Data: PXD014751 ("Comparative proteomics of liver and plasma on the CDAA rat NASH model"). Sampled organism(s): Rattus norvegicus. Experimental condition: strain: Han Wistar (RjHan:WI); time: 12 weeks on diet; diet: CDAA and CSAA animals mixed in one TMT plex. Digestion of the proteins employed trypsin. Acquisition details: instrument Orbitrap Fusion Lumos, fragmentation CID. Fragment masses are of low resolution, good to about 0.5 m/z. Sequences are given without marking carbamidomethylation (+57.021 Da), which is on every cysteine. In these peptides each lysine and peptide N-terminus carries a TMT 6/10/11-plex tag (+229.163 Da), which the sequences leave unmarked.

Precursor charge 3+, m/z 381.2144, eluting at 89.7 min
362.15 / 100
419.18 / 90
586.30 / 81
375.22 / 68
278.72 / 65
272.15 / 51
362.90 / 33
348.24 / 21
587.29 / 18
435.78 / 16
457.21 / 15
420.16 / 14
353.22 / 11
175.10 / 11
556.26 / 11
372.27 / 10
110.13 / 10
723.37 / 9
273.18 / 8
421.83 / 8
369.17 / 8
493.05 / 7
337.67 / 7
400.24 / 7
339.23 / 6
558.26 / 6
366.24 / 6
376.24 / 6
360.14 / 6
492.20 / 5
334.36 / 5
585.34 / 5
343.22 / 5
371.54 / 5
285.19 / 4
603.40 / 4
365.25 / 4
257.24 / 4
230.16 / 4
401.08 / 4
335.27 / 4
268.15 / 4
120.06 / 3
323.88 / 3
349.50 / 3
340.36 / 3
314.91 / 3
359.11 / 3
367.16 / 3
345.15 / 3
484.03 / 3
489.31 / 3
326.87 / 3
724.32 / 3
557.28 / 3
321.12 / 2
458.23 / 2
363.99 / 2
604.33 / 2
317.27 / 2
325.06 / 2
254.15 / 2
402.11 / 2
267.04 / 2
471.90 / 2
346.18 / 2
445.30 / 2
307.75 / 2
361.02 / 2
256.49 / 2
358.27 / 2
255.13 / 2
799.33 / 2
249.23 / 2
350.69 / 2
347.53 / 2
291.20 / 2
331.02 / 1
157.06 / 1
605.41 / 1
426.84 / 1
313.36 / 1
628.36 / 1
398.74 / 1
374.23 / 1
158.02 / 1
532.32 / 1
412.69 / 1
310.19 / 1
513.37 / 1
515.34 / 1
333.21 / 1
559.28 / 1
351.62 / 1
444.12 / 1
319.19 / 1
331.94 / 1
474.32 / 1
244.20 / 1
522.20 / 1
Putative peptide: IGGEHFPR
Probability correct: 0.80
Other contenders: QVEHFPR [0.20]
What each peak is, taking the likeliest candidate: immonium H at 110.13, immonium F at 120.06, y1+ at 175.10, y2-H2O+ at 254.15, y2+ at 272.15, y4++ at 278.72, b5-H2O++ at 353.22, b5++ at 362.15, a2+ at 372.27, p-H2O+++ at 375.22, y3+ at 419.18, y3+ isotope at 420.16, b6++ at 435.78, b3+ at 457.21, b3+ isotope at 458.23, y4+ at 556.26, y4+ isotope at 557.28, b4+ at 586.30, b4+ isotope at 587.29, b5+ at 723.37